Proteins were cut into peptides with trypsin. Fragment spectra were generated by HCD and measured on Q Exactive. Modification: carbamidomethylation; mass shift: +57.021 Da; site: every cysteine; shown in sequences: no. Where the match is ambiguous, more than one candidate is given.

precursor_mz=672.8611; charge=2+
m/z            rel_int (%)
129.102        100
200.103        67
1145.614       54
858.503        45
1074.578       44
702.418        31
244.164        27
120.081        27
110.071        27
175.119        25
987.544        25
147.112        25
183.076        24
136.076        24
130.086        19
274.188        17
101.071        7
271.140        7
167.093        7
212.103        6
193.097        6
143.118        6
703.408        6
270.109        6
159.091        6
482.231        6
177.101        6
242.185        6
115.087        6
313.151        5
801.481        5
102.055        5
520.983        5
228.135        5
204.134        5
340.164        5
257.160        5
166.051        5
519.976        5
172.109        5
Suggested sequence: AQASEGVSVIEVR
Estimated probability: 99%
Could also be: none close
PTMs: none; Monoisotopic mass: 1343.7045 Da; Mass error: +2.3 ppm; Intensity explained: 52%; Measured neutral mass: 1343.708 Da
Fragment annotation: 175.119 = y1, 274.188 = y2, 702.418 = y6, 801.481 = y7, 858.503 = y8, 987.544 = y9, 1074.578 = y10, 1145.614 = y11, 200.103 = b2, 271.140 = b3, 257.160 = y2-NH3, 183.076 = b2-NH3, 340.164 = b4-H2O, 172.109 = a2, 101.071 = imm Q, 102.055 = imm E